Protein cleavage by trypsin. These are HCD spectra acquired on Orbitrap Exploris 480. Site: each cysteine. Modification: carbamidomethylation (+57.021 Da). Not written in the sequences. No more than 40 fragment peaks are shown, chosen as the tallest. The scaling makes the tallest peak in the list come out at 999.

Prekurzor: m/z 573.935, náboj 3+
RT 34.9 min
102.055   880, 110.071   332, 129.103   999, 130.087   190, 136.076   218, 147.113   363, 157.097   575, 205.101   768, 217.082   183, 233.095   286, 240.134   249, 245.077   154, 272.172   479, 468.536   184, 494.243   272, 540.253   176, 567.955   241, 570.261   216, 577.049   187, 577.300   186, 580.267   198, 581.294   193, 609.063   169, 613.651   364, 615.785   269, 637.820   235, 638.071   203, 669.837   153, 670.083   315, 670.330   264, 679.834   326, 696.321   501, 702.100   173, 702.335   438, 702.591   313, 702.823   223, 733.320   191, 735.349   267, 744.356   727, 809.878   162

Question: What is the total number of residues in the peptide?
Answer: The peptide has 15 residues.

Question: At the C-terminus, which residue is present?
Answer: That is lysine (K).

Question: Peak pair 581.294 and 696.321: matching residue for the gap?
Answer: The spacing comes out at 115.027. That corresponds to aspartate (D), residue mass 115.027.

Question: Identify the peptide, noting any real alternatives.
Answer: TMEKGGEYKDYAAEK 99%

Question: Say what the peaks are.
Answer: {"immonium E": 102.055, "y1-H2O": 129.103, "y1-NH3": 130.087, "immonium Y": 136.076, "y1": 147.113, "a2": 205.101, "b2": 233.095, "y8 2+": 494.243, "y14 3+": 540.253, "b10 2+": 570.261, "y5": 581.294, "y11 2+": 615.785, "y12 2+": 679.834, "y6": 696.321, "b7": 733.320, "y13-H2O 2+": 735.349, "y13 2+": 744.356, "y14 2+": 809.878}